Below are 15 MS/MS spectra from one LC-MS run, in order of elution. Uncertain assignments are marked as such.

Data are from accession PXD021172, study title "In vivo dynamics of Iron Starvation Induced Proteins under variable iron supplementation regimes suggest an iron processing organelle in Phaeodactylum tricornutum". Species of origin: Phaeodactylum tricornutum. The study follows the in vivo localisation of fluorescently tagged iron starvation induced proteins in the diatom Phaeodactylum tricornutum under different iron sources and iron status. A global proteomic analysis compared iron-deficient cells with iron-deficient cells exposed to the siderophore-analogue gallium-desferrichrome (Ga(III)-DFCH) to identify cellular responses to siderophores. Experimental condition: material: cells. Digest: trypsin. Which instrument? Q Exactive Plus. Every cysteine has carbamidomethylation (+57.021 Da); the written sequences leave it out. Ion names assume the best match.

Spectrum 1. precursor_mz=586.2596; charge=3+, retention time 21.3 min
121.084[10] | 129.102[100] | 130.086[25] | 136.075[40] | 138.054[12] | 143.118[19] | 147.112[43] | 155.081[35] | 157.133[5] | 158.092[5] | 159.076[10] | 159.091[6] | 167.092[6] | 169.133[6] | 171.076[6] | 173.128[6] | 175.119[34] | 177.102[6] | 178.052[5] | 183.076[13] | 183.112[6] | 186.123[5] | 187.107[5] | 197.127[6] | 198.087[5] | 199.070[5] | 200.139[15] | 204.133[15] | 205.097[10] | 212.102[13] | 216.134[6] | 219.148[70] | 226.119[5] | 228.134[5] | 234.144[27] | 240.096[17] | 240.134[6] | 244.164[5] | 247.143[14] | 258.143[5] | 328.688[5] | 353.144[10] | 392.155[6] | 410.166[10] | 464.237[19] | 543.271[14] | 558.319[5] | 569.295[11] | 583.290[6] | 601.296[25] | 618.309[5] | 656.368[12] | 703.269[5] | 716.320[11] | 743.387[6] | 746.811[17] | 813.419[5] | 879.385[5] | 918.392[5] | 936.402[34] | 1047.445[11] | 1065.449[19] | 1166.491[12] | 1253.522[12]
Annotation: none
Call: no reliable match

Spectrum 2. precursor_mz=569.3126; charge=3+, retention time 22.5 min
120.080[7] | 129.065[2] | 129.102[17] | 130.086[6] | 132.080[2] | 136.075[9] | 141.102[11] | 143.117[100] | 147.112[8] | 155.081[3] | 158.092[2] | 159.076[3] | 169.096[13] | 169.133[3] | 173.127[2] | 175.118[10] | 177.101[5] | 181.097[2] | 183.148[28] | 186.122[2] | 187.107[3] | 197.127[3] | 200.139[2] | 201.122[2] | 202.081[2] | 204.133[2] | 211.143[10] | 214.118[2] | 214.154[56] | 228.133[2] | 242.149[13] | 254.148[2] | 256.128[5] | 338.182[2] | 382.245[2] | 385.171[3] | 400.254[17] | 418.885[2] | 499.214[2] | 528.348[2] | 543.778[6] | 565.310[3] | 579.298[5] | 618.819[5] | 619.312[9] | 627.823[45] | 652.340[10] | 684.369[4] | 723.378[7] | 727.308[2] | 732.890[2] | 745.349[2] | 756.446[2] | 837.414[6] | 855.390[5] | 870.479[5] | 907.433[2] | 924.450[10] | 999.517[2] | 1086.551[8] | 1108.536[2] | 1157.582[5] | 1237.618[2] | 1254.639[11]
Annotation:
147.112,y1
204.133,y2
732.890,y14++
242.149,b3
129.102,y1-H2O
130.086,y1-NH3
186.122,y2-H2O
187.107,y2-NH3
143.117,a2
214.154,a3
173.127,internal LS-CO
201.122,internal LS
202.081,internal SGG
136.075,immonium Y
Call: GIALGRTLYENGLSGGK 70%
Likely co-fragmented peptide: GGVSNASNLYR (2+, m/z 569.29): y1 175.118, b3 214.118, y2 338.182, y4 565.310, y5 652.340, y6 723.378, y7 837.414, y8 924.450

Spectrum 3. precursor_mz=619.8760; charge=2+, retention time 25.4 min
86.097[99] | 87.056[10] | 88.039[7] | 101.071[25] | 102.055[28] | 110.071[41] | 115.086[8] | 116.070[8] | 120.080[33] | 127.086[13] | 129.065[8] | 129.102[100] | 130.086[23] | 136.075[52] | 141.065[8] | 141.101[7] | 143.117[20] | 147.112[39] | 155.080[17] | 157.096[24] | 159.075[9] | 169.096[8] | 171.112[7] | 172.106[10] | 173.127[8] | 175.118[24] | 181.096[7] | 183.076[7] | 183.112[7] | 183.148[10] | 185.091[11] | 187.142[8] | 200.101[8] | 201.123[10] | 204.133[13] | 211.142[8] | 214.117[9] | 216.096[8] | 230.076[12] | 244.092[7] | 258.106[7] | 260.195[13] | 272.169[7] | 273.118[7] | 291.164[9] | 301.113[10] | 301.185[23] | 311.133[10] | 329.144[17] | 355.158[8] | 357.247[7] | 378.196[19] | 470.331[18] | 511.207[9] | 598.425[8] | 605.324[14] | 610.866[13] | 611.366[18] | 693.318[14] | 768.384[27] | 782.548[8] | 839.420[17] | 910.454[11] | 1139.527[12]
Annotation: none
Call: unidentified

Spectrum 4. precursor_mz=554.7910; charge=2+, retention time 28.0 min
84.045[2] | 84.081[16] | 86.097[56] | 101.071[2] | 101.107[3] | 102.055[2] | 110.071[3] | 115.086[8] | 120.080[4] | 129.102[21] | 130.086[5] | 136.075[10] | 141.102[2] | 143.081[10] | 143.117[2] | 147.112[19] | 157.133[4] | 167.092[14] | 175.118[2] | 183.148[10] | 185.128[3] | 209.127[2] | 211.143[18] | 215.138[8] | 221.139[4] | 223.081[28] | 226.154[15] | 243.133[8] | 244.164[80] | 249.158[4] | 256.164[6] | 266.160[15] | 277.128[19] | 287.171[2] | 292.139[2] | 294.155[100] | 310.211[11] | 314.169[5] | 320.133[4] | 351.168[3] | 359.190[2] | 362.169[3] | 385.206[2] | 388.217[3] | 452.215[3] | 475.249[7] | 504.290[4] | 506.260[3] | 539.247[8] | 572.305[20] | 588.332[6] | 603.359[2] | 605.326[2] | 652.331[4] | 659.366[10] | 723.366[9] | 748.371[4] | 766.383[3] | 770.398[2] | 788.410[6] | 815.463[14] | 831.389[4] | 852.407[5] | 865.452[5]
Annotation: none
Call: unknown

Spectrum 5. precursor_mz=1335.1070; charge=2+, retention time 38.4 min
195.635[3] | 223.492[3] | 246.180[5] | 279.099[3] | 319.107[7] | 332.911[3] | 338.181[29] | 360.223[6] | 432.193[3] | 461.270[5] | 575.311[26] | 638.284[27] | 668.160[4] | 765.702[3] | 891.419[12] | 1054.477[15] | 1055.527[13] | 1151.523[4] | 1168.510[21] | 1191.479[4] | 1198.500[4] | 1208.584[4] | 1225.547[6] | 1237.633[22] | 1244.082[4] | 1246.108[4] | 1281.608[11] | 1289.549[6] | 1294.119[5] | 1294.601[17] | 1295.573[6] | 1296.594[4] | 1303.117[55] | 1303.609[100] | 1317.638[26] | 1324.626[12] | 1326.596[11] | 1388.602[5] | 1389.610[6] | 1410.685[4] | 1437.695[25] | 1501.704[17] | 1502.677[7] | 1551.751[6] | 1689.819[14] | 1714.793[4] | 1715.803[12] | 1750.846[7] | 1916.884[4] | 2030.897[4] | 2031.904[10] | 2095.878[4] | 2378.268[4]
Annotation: none
Call: no reliable match

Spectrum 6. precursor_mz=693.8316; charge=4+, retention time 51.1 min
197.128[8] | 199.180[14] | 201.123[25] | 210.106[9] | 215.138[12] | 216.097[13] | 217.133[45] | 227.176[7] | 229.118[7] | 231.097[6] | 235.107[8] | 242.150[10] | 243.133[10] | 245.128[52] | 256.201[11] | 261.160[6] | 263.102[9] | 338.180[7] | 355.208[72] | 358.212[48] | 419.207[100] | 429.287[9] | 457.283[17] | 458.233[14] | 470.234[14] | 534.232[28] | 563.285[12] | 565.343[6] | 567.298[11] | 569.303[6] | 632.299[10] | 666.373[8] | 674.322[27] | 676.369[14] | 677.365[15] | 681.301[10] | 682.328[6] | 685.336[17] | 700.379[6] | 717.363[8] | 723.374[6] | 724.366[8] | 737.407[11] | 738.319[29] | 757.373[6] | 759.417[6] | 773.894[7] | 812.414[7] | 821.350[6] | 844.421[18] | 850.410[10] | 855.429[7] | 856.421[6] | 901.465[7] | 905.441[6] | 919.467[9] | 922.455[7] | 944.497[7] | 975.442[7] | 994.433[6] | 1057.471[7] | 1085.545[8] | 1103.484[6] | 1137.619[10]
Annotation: none
Call: no confident match

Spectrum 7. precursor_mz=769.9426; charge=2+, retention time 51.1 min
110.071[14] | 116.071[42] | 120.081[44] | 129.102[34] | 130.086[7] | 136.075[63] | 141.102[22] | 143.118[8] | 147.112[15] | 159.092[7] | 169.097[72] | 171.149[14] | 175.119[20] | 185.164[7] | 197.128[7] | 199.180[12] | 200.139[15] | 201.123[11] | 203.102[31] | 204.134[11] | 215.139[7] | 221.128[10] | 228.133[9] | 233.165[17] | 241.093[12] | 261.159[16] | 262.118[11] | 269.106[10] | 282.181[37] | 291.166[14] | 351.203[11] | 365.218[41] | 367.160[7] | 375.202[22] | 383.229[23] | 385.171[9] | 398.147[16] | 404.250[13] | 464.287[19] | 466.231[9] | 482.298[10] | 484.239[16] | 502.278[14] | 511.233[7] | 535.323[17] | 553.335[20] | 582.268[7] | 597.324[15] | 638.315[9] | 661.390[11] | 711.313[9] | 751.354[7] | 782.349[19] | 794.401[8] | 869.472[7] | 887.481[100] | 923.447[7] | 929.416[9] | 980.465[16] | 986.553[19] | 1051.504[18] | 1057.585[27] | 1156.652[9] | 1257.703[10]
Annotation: none
Call: not identified
Some peaks fit a peptide that may have been co-isolated: MHEIAEAFTSGYSP (2+, m/z 770.34): y1 116.071, y2 203.102, b2 269.106, b3 398.147, b4 511.233, b5 582.268, b6 711.313, b7 782.349, b8 929.416

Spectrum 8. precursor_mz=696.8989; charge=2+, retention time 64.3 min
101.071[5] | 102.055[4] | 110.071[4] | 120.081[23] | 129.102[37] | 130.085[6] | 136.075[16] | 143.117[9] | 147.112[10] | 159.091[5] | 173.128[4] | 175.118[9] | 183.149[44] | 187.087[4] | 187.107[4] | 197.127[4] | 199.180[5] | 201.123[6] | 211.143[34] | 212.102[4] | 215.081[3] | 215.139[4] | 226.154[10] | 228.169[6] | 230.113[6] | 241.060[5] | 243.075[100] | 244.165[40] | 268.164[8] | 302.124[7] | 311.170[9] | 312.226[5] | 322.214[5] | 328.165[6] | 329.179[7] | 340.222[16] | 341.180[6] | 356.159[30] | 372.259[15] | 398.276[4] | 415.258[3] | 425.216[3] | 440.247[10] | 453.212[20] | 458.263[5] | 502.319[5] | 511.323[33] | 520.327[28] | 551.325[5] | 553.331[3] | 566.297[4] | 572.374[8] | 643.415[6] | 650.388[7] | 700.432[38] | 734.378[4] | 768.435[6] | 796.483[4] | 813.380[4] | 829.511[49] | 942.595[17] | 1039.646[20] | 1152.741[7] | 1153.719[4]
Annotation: none
Call: unknown

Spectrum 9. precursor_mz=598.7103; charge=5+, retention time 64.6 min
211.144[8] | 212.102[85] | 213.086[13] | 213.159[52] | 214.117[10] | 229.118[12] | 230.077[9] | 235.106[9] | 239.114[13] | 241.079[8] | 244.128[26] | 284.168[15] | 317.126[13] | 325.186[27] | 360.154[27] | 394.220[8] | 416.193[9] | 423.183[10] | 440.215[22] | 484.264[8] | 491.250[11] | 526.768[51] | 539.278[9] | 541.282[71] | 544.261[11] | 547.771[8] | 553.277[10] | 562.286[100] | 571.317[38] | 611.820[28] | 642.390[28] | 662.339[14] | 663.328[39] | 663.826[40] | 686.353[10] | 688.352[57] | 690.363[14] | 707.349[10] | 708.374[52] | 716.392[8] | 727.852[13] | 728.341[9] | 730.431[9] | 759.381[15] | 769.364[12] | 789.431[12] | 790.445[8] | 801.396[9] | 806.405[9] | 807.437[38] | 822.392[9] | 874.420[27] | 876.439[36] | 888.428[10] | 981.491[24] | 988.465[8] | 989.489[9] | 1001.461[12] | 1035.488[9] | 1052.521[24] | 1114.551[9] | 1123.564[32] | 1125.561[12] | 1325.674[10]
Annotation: none
Call: none found

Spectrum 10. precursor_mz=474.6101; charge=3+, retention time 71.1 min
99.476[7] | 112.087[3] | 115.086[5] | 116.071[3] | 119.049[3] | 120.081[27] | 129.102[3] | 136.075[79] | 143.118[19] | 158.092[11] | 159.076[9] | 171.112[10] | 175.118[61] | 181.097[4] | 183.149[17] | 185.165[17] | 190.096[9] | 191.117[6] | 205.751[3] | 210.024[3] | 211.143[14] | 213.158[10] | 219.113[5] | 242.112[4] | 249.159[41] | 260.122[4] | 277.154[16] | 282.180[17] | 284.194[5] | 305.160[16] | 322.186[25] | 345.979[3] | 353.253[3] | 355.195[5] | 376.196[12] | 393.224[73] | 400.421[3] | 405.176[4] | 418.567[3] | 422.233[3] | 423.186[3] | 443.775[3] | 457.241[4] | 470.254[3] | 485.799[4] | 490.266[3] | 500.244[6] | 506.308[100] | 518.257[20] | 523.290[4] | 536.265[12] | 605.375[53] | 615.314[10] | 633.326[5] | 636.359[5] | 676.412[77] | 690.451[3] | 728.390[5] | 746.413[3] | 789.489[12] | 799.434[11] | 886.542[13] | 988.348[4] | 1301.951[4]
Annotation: none
Call: unidentified

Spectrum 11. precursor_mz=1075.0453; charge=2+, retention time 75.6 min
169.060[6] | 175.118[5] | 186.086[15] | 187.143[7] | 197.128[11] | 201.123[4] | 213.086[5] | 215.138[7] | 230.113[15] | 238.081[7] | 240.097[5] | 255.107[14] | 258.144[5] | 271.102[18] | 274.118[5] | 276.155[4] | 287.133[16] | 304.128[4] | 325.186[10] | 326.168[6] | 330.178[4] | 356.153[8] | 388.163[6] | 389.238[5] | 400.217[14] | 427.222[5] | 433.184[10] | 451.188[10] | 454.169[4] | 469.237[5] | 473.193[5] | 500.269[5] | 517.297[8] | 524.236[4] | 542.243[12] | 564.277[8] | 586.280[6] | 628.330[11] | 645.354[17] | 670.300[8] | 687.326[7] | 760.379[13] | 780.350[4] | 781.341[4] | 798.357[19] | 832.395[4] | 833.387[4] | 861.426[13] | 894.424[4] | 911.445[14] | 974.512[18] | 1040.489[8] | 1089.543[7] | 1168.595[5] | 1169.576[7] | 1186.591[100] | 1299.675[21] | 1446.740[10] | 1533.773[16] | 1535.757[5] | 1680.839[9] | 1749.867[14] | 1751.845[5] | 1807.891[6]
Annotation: none
Call: unknown

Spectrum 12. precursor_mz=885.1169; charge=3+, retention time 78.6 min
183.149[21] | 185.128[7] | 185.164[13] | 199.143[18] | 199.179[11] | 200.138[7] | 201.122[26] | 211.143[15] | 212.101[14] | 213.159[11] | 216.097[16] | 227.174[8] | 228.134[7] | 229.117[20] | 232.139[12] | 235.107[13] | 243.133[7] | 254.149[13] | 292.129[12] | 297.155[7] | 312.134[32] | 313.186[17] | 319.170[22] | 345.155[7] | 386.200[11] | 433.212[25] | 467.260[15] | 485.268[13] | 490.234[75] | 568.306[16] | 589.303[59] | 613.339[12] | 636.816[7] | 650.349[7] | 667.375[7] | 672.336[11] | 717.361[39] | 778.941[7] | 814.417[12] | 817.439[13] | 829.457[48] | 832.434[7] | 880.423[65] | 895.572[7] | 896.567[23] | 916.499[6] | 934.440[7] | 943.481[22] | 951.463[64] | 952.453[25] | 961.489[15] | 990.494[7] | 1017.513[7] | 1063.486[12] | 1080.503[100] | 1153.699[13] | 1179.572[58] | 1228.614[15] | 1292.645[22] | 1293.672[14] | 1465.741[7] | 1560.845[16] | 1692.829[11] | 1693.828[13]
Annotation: none
Call: unassigned

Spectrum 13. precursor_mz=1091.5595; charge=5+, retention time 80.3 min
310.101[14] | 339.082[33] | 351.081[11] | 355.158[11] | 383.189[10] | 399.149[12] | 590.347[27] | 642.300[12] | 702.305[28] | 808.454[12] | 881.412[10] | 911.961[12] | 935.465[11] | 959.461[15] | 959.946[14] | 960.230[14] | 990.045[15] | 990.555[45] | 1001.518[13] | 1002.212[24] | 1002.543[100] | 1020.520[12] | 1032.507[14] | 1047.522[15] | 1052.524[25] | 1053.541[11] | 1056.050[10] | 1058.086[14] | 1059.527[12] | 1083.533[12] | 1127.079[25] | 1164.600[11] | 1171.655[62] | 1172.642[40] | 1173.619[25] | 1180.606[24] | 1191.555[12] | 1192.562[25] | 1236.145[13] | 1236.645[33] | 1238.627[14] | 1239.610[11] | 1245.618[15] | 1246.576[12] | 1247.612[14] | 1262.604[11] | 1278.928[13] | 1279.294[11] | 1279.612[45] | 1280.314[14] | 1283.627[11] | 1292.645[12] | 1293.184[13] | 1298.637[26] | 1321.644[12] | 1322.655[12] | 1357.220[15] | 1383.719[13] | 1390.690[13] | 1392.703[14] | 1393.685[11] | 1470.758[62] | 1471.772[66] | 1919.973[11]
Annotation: none
Call: not identified

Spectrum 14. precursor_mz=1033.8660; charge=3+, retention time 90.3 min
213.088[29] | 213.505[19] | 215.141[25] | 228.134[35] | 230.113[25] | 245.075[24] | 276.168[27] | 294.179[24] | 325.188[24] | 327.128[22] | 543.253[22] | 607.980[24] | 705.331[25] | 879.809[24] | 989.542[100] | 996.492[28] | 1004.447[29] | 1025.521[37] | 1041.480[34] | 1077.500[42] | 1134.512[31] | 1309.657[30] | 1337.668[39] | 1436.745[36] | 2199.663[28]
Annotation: none
Call: unidentified

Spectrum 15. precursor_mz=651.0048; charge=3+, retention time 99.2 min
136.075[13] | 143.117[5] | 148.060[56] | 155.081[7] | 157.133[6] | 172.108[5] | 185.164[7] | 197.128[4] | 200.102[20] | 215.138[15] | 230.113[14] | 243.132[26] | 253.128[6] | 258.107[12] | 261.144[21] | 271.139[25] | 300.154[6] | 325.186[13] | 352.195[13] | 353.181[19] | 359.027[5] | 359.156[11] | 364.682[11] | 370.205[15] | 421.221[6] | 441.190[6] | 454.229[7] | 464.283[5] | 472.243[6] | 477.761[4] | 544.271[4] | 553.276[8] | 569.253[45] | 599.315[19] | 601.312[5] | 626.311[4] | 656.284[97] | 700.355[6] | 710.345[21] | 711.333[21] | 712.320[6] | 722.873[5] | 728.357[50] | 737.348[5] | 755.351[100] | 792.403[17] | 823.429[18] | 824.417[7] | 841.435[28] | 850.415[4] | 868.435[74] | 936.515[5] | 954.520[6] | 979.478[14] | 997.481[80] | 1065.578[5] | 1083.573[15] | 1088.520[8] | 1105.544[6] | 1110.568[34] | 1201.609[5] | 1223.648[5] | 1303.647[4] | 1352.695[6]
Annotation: none
Call: unassigned